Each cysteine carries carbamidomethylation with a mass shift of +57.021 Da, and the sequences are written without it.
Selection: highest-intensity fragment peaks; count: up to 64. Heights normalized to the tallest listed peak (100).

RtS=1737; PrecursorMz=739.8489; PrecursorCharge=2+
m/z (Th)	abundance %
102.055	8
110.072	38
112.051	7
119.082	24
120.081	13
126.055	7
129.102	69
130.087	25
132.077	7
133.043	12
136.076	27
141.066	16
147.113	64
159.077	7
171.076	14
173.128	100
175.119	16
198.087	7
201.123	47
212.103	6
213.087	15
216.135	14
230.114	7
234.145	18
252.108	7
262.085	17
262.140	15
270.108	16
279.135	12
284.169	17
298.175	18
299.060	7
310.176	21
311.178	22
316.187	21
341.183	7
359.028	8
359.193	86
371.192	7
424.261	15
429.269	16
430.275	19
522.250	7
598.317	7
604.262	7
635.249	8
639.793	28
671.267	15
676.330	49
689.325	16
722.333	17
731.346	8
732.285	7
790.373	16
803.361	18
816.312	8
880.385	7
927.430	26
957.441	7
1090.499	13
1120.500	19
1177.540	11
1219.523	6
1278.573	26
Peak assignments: 110.072 (immonium H); 129.102 (y_1-H2O); 130.087 (y_1-NH3); 136.076 (immonium Y); 147.113 (y_1); 173.128 (a_2); 201.123 (b_2); 212.103 (int. NP); 213.087 (int. PD); 252.108 (int. HN); 262.140 (y_2); 341.183 (y_3-H2O); 359.193 (y_3); 371.192 (b_4-H2O); 522.250 (y_4); 639.793 (y_11(2+)); 676.330 (y_6); 689.325 (b_6); 790.373 (y_7); 803.361 (b_7); 927.430 (y_8); 957.441 (b_9); 1090.499 (y_9); 1120.500 (b_10); 1278.573 (y_11)
Leading candidate: TVTSYHNPGYPDK
Certainty: firm
Mods: none
Molecular formula: C66H95N17O22
Precursor error: -0.3 ppm
Intensity explained: 60%
Cleavages seen: 9 of 12
Residues whose order the peaks leave open: T1-V2, T3-S4, P8-G9

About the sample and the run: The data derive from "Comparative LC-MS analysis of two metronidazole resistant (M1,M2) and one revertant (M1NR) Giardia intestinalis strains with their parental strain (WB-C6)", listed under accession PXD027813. The origin of the sample is Giardia lamblia ATCC 50803. Cleavage enzyme: trypsin. Instrument and fragmentation method: Q Exactive Plus, HCD.